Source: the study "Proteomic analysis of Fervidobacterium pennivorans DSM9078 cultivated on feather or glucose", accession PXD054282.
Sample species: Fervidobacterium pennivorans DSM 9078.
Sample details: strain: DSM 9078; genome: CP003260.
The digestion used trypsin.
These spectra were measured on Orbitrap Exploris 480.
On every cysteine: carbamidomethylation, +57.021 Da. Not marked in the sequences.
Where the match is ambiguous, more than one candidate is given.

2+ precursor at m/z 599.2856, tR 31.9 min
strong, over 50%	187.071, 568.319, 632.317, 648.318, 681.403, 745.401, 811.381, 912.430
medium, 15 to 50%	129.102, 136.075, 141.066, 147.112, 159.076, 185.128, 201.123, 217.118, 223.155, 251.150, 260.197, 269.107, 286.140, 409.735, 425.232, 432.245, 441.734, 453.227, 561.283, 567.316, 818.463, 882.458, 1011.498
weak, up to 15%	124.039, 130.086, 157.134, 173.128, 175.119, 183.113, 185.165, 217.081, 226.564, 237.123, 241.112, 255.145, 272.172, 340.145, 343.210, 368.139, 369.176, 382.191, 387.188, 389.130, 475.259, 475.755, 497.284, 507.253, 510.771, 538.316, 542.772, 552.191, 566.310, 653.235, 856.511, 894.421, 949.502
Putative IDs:
- GEVTYSEGDLK	0.99
Matched intensity: 41%
Cleavages seen: 8 of 10
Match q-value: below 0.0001
Precursor neutral mass: 1196.557 Da
Specificity: one end was not made by the enzyme
Order taken from the database: G1-E2, G8-D9
Assigned peaks: 129.102 -> y1-H2O | 130.086 -> y1-NH3 | 136.075 -> Imm-Y | 147.112 -> y1 | 159.076 -> a2 | 187.071 -> b2 | 260.197 -> y2 | 286.140 -> b3 | 369.176 -> b4-H2O | 387.188 -> b4 | 389.130 -> SEGD internal | 432.245 -> y4 | 561.283 -> y5 | 648.318 -> y6 | 811.381 -> y7 | 894.421 -> y8-H2O | 912.430 -> y8 | 1011.498 -> y9